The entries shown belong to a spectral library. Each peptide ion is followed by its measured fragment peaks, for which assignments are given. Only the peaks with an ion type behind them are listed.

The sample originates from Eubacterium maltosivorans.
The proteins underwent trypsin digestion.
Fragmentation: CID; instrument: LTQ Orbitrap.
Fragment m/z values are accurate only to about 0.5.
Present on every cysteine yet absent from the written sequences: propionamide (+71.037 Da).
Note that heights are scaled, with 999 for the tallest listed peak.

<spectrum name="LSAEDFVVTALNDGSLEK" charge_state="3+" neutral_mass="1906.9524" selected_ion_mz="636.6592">
<mz_array>276.2 508.1 517.1 533.2 574.0 648.1 663.2 762.3 817.3 854.3 857.3 875.4 881.4 1033.2</mz_array>
<intensity_array>151 775 400 144 840 286 126 999 176 297 99 540 322 416</intensity_array>
<annotation>"y2" "b10-H2O++" "b10++" "y5" "y11++ or b11++" "y6" "b6" "y7 or b7" "b16++" "y16++" "y8-H2O" "y8" "b17++" "b10"</annotation>
</spectrum>
Posterior probability: 99%

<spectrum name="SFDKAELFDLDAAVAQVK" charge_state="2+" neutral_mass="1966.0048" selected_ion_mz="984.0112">
<mz_array>445.4 531.2 549.2 678.4 686.4 791.3 792.3 801.4 802.4 809.3 867.1 914.4 915.6 938.5 939.4 975.1 1029.2 1030.3 1053.4 1054.5 1166.5 1167.4 1176.5 1177.5 1281.5 1282.6 1289.6 1290.6 1418.5 1423.6 1489.5 1490.4 1522.5 1523.7 1593.9 1594.7 1721.6</mz_array>
<intensity_array>219 106 197 186 407 484 113 203 101 134 133 551 140 490 149 160 470 309 416 182 223 148 999 494 445 262 521 242 484 123 326 268 368 169 136 109 102</intensity_array>
<annotation>"y4" "b5-H2O" "b5" "b6" "y7" "b7" "b7 isotope" "y8" "y8 isotope" "y15++" "y16++" "y9" "y9 isotope" "b8" "b8 isotope" "precursor-H2O++" "y10" "y10 isotope" "b9" "b9 isotope" "b10" "b10 isotope" "y11" "y11 isotope" "b11" "b11 isotope" "y12" "y12 isotope" "y13" "b13" "y14" "y14 isotope" "b14" "b14 isotope" "b15" "b15 isotope" "b16"</annotation>
</spectrum>
Posterior probability: 99%

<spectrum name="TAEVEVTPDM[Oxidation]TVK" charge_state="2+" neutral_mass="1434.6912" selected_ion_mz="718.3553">
<mz_array>530.2 706.6 707.5 709.7 807.4 906.6 1017.6 1035.6 1134.6 1190.6</mz_array>
<intensity_array>319 396 117 530 999 417 94 334 142 115</intensity_array>
<annotation>"b5" "y6" "y6 isotope" "precursor-H2O++" "y7" "y8" "y9-H2O" "y9" "y10" "b11"</annotation>
</spectrum>
Posterior probability: 99%

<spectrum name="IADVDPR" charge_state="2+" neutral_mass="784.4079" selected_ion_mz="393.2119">
<mz_array>175.1 185.1 272.2 370.2 383.9 385.2 387.1 514.1 601.3 602.4</mz_array>
<intensity_array>53 65 861 73 999 219 106 392 249 46</intensity_array>
<annotation>"y1" "b2" "y2 or a3" "y3-NH3" "precursor-H2O++" "precursor-NH3++" "y3" "b5" "y5" "y5 isotope"</annotation>
</spectrum>
Posterior probability: 99%

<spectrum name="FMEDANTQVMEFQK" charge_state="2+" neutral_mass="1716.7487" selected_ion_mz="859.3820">
<mz_array>422.3 551.4 594.3 682.4 720.3 781.4 791.1 809.1 850.5 909.4 1010.1 1036.3 1124.5 1195.3 1278.4 1310.4 1426.5 1439.5 1554.5</mz_array>
<intensity_array>493 460 206 999 388 422 217 197 746 512 542 250 670 414 275 443 231 376 258</intensity_array>
<annotation>"y3" "y4" "b5" "y5" "y12++" "y6" "b7-H2O" "b7" "precursor-H2O++" "y7" "y8" "b9" "y9" "y10" "b11-H2O" "y11" "b12-NH3" "y12" "b13-NH3"</annotation>
</spectrum>
Posterior probability: 99%